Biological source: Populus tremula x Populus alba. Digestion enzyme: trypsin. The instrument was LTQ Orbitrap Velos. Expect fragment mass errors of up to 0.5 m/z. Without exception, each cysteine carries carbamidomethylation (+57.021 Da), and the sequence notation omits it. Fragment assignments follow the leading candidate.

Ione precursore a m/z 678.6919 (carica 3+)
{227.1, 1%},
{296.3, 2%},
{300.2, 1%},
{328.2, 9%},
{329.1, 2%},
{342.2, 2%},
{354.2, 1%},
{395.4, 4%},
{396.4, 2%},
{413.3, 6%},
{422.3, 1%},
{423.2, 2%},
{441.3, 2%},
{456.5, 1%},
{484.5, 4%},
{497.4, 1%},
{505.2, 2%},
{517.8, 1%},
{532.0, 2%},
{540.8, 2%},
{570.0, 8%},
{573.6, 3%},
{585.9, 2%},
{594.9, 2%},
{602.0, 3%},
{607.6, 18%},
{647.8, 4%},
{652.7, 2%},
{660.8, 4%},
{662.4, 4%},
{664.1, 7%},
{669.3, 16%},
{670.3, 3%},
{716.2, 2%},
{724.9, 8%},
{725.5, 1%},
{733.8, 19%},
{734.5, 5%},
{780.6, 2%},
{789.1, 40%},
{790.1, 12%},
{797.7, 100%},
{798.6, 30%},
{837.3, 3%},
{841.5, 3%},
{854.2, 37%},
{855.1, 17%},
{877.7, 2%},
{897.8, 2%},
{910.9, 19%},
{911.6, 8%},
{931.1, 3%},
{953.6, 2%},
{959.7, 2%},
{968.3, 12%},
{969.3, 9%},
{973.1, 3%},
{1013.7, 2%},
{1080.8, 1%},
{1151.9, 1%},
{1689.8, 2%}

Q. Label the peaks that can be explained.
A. 797.7 y14++ | 854.2 y15++ | 910.9 y16++ | 733.8 y13++ | 607.6 y16+++ | 669.3 y12++ | 968.3 y17++ | 328.2 b3 | 570.0 y15+++ | 413.3 a4 | 484.5 y8++ | 1689.8 y15-NH3 | 540.8 y9++

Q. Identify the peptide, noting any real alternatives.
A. VDLIQENAAINQHEAIQK (0.99)